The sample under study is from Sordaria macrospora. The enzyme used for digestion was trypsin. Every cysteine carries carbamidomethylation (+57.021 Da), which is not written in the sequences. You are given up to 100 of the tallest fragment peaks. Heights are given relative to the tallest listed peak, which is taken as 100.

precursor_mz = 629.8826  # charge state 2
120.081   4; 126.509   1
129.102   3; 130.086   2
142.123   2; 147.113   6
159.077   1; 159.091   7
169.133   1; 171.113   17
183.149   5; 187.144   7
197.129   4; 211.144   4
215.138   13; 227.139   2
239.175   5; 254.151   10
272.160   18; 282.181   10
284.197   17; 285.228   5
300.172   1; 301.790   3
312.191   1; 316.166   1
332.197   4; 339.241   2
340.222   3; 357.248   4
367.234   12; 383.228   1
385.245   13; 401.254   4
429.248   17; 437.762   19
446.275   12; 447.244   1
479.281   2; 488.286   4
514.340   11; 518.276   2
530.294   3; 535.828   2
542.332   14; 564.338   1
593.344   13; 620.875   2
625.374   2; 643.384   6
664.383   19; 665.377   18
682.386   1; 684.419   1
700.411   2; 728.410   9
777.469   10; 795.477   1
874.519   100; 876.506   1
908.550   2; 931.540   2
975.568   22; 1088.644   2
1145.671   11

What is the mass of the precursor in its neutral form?
The neutral mass is 1257.751 Da, from (m/z − 1.00728) × 2.

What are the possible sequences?
LGLTPLAFLWK (0.99)

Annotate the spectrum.
  120.081 imm F
  129.102 y1-18
  130.086 y1-17
  147.113 y1
  159.091 imm W
  171.113 b2
  183.149 internal PL-28
  187.144 internal LT-28
  197.129 internal LT-18
  211.144 internal PL
  215.138 internal LT
  254.151 internal GLT-18
  272.160 internal GLT
  282.181 internal PLA
  284.197 b3
  300.172 internal LW
  312.191 internal LTP
  316.166 y2-17
  332.197 internal LAF
  357.248 a4
  367.234 b4-18
  383.228 internal TPLA
  385.245 b4
  429.248 y3-17
  437.762 y7^2+
  446.275 y3
  479.281 y8-18^2+
  488.286 y8^2+
  518.276 internal AFLW
  535.828 y9-18^2+
  542.332 internal PLAFL
  564.338 y10-18^2+
  593.344 y4
  620.875 p-18^2+
  664.383 y5
  728.410 internal PLAFLW
  777.469 y6
  795.477 b8-18
  874.519 y7
  975.568 y8
  1088.644 y9
  1145.671 y10

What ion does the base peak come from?
The peak at m/z 874.519 is the ion y7, which here means the last 7 residues (PLAFLWK), charge 1+.

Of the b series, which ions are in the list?
b2, b3 and b4.

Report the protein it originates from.
Diphthine--ammonia ligase (SMACR_04330, A0A8S9A1V8), residues 201 to 211.

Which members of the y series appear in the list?
y1, y3, y4, y5, y6, y7, y8, y9 and y10.